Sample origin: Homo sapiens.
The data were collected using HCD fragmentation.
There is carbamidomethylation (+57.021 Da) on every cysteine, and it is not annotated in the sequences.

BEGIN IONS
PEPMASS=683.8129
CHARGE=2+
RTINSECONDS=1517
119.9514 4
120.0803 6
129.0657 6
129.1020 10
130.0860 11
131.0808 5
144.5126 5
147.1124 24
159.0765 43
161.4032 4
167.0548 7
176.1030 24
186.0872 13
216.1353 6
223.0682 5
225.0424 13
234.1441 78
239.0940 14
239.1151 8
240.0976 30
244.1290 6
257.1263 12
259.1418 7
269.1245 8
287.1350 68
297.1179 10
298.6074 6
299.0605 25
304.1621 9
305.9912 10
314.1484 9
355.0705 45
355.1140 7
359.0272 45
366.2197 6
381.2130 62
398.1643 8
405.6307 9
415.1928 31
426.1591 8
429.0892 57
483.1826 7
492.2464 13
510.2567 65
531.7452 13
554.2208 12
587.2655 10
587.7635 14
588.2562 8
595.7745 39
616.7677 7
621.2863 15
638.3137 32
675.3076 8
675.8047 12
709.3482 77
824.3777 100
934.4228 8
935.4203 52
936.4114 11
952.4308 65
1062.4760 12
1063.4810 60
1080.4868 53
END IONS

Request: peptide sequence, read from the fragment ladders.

The neutral mass is 1365.611 Da for the 2+ precursor at m/z 683.8129.

In the y series, reading runs from the C-terminus and begins at water plus a proton (19.018):
y1 147.1124: +128.0946 = K
y2 234.1441: +87.0317 = S
y3 381.2130: +147.0689 = F
y4 510.2567: +129.0437 = E
y5 638.3137: +128.0570 = Q
y6 709.3482: +71.0345 = A
y7 824.3777: +115.0295 = D
y8 952.4308: +128.0531 = Q
y9 1080.4868: +128.0560 = Q
Last y ion to whole peptide (MH+): 286.13 = an unread stretch

b ions: N-terminus first, starting mass one proton (1.007):
b2 159.0765: +158.0692 = a gap (could be A + S, or G + T, in either order)
b3 287.1350: +128.0585 = Q
b4 415.1928: +128.0578 = Q

The steps fix [158.0692]QQQDAQEFSK, where a mass stands for residues that they leave open.

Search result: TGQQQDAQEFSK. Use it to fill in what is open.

158.0692 = TG (calculated 158.069)
The whole peptide comes to 1365.616 Da, against 1365.611 measured.

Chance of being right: 99%
Interpreted peaks: y7 = 824.3777, y2 = 234.1441, y6 = 709.3482, b3 = 287.1350, y4 = 510.2567, y8 = 952.4308, y3 = 381.2130, y9 = 1080.4868, b2 = 159.0765, y10-H2O++ = 595.7745, y5 = 638.3137, b4 = 415.1928, y1 = 147.1124, y5-NH3 = 621.2863, y4-H2O = 492.2464, GQ internal = 186.0872, y9-H2O++ = 531.7452, QQ internal = 257.1263, p-NH3++ 13C = 675.8047, y9-H2O = 1062.4760, y1-NH3 = 130.0860, y1-H2O = 129.1020, b4-NH3 = 398.1643, b3-H2O = 269.1245, y8-H2O = 934.4228, p-NH3++ = 675.3076, a3 = 259.1418, y2-H2O = 216.1353, imm F = 120.0803, a2 = 131.0808